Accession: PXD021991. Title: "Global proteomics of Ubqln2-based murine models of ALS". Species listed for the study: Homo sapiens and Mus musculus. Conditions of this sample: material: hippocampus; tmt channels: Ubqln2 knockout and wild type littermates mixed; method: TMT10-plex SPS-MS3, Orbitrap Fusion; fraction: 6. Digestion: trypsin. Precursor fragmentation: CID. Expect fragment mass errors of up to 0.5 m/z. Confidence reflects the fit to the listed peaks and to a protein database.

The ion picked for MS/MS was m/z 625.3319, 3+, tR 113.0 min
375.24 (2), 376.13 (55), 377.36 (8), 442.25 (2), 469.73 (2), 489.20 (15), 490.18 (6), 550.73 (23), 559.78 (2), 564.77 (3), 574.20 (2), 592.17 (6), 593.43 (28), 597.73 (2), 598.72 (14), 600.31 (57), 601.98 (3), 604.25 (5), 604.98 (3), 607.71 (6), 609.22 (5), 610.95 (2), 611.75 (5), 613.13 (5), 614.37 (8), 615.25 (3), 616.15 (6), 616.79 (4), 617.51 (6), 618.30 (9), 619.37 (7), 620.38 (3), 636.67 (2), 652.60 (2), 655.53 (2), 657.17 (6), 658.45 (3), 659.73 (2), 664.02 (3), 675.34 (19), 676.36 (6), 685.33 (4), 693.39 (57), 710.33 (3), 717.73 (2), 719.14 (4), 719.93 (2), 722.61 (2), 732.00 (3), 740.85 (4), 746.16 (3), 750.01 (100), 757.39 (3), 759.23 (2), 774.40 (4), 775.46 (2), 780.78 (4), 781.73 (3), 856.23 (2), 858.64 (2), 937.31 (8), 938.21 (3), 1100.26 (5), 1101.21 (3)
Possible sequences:
1. [TMT6plex]-METQSMYVGELK[TMT6plex] (99%)
Modified residues: a TMT 6/10/11-plex tag on the N-terminus and a TMT 6/10/11-plex tag on K12; Precursor error: +0.4 ppm
Peak annotations: 376.13 -> y1+, 489.20 -> y2+, 618.30 -> y3+, 675.34 -> y4+, 774.40 -> y5+, 937.31 -> b6+, 550.73 -> b7++, 600.31 -> b8++, 693.39 -> b10++, 750.01 -> b11++, 676.36 -> y4+ isotope, 775.46 -> y5+ isotope, 938.21 -> b6+ isotope